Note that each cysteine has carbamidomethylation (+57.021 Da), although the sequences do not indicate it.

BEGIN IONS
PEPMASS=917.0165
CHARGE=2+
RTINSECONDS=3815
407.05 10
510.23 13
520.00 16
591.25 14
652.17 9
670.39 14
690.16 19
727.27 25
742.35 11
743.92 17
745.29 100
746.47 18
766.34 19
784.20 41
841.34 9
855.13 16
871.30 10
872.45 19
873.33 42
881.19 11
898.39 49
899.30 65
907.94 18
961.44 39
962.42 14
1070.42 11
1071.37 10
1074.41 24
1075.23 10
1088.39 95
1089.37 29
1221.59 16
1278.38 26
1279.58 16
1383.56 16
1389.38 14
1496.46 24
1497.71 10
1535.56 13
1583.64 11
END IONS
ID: K(+6)YEQGFITDPVVLSPK(+6), 0.99
Mods: a heavy SILAC label on K1 and a heavy SILAC label on K16
Theoretical neutral mass: 1832.0123 Da
Precursor mass error: +3.4 ppm
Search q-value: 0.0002
Protein match: Inosine-5'-monophosphate dehydrogenase 2 (Impdh2, P24547)
Position in protein: 109-124
Precursor neutral mass: 1832.018 Da
What each peak is: 727.27: y7-H2O, 742.35: b6-NH3, 745.29: y7, 746.47: y7 isotope, 855.13: b7-NH3, 872.45: b7, 907.94: precursor-H2O++, 961.44: y9, 962.42: y9 isotope, 1070.42: b9-H2O, 1074.41: y10, 1075.23: y10 isotope, 1088.39: b9, 1089.37: b9 isotope, 1221.59: y11, 1278.38: y12, 1383.56: b12, 1496.46: b13, 1535.56: y14, 1583.64: b14

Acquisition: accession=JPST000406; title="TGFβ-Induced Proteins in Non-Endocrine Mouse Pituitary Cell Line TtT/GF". The sample derives from Mus musculus. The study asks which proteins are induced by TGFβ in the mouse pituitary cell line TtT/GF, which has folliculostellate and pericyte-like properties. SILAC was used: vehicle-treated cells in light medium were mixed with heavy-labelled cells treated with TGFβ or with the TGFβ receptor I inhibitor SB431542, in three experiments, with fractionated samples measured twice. Sample details: strain: TtT/GF; material: cultured cells; silac mix: vehicle (light) and SB431542 TGFβ receptor I inhibitor (heavy); fraction: fraction 10. The enzyme used for digestion was trypsin. Spectrometer: LTQ Orbitrap. Fragment m/z values are accurate only to about 0.5.